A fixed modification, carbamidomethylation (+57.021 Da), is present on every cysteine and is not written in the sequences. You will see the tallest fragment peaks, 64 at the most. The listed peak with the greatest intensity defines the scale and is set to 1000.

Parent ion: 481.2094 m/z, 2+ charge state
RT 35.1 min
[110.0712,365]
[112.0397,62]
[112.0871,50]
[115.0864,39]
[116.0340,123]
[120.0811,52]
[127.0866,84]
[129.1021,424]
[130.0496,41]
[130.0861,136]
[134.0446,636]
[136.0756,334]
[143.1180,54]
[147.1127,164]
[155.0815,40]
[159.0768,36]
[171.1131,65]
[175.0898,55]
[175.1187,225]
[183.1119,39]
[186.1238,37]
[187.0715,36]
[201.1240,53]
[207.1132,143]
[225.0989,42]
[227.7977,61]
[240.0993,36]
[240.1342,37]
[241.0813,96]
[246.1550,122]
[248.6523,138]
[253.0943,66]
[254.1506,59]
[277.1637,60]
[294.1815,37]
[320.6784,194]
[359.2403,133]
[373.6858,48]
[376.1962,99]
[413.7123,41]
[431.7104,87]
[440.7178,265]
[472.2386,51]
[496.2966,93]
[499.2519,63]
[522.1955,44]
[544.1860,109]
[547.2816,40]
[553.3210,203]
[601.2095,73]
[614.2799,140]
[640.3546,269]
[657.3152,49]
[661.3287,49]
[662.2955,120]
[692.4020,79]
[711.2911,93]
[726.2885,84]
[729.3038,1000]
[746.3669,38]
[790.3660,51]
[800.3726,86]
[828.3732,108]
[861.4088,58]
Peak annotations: 729.3038: b7; 134.0446: y1; 614.2799: b6; 116.0340: y1-18; 544.1860: internal PSEDD; 828.3732: b8; 711.2911: b7-18; 499.2519: b5; 186.1238: b2
Likeliest peptide: KGPSEDDVD (98%)
Mods: none | Theoretical neutral mass: 960.4036 Da | Error: +0.7 ppm | Matched intensity: 30% | Species: Mus musculus | Measured neutral mass: 960.404 Da | Peptide ends: one end was not made by the enzyme

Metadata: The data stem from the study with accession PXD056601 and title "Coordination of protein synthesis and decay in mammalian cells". The analysed material came from Mus musculus. The enzyme used for digestion was trypsin. For these measurements the instrument was Orbitrap Exploris 480 and fragmentation was done by HCD.